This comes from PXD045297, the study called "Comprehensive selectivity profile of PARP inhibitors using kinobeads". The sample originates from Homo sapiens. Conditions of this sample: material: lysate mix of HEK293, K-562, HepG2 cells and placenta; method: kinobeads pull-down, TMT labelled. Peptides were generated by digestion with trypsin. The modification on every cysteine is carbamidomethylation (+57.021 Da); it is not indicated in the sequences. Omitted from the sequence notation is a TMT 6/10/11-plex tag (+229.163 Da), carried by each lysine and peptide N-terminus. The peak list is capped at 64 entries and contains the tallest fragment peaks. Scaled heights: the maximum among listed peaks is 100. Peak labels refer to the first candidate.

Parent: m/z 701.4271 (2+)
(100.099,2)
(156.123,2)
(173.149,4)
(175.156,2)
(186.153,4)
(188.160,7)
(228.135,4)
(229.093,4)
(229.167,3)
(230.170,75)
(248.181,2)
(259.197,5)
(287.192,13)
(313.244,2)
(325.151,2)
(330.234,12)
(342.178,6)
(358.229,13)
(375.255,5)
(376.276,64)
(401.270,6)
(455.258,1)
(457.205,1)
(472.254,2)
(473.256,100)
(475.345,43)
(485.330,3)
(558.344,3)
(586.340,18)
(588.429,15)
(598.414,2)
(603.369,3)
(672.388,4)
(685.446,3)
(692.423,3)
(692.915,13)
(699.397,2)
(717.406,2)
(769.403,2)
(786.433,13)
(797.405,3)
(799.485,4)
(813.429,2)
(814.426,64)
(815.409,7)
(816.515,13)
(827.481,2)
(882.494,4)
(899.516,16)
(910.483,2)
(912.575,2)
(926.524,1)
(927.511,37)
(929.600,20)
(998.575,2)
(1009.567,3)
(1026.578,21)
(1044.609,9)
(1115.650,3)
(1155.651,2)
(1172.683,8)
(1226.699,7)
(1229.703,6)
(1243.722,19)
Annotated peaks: 376.276 is y1; 475.345 is y2; 588.429 is y3; 816.515 is y5; 929.600 is y6; 287.192 is b1; 358.229 is b2; 473.256 is b3; 586.340 is b4; 814.426 is b6; 927.511 is b7; 1026.578 is b8; 685.446 is y4-NH3; 799.485 is y5-NH3; 912.575 is y6-NH3; 797.405 is b6-NH3; 910.483 is b7-NH3; 259.197 is a1; 330.234 is a2; 558.344 is a4; 786.433 is a6; 899.516 is a7; 692.423 is p-H2O^2; 692.915 is p-NH3^2; 228.135 is int LN; 229.093 is int NN; 342.178 is int LNN; 455.258 is int LNNI; 457.205 is int DLNN; 230.170 is cleaved tag
ID: GADLNNIVK, probability 0.99
Modifications: only the fixed ones
Calculated monoisotopic mass: 1400.8393 Da
Error: +0.2 ppm
Share of listed intensity explained: 81%
Backbone bonds with an ion: 7 of 8
Measured neutral mass: 1400.840 Da